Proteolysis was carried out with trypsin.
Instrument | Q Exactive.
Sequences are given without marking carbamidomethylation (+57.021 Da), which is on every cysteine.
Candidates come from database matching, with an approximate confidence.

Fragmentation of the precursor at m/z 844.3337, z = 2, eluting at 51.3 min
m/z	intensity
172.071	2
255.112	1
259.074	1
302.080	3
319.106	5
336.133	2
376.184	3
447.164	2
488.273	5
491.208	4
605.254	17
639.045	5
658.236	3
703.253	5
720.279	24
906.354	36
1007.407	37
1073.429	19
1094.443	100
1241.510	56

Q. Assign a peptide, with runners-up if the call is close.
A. NGM[Oxidation]QFSTWDNDNDK
How sure: 99%

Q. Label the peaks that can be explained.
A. 376.184 is y3, 491.208 is y4, 605.254 is y5, 720.279 is y6, 906.354 is y7, 1007.407 is y8, 1094.443 is y9, 1241.510 is y10, 172.071 is b2, 319.106 is b3, 447.164 is b4, 703.253 is y6-NH3, 302.080 is b3-NH3

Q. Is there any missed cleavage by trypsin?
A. Zero missed sites.

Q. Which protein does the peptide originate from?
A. Fibrinogen gamma chain (FGG, P02679), residues 334 to 347.

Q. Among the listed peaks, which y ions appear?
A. y3, y4, y5, y6, y7, y8, y9 and y10.